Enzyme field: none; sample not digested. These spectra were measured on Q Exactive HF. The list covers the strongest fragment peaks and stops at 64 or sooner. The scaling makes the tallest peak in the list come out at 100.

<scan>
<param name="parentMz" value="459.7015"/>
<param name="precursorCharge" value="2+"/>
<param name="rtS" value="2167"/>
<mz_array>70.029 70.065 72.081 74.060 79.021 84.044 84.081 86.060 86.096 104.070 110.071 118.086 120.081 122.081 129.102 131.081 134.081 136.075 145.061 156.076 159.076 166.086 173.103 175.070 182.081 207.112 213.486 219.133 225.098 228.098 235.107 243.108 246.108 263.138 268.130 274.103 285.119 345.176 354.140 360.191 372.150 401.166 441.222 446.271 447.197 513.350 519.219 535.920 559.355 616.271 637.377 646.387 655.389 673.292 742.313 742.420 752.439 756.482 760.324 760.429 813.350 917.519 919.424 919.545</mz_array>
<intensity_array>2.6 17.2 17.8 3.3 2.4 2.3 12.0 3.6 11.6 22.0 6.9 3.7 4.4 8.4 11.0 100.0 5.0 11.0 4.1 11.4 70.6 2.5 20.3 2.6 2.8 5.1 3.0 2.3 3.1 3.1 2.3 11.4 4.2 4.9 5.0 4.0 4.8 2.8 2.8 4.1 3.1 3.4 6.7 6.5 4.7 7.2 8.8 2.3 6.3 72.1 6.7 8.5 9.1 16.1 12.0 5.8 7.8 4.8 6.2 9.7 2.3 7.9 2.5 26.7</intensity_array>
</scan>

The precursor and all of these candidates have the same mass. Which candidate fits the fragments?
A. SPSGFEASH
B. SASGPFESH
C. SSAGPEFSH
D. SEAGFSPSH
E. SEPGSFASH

SASGPFESH, labeled B. Counting the matched b and y ions gives 2 for A, 9 for B, 7 for C, 2 for D and 2 for E.

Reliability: confident, 99%
What each peak is:
| m/z | ion |
|---|---|
| 70.065 | imm P |
| 84.044 | imm E-18 |
| 110.071 | imm H |
| 120.081 | imm F |
| 131.081 | a2 |
| 145.061 | int SG |
| 156.076 | y1 |
| 159.076 | b2 |
| 225.098 | y2-18 |
| 228.098 | b3-18 |
| 243.108 | y2 |
| 246.108 | b3 |
| 285.119 | b4-18 |
| 354.140 | y3-18 |
| 372.150 | y3 |
| 519.219 | y4 |
| 616.271 | y5 |
| 673.292 | y6 |
| 742.313 | y7-18 |
| 760.324 | y7 |
| 813.350 | y8-18 |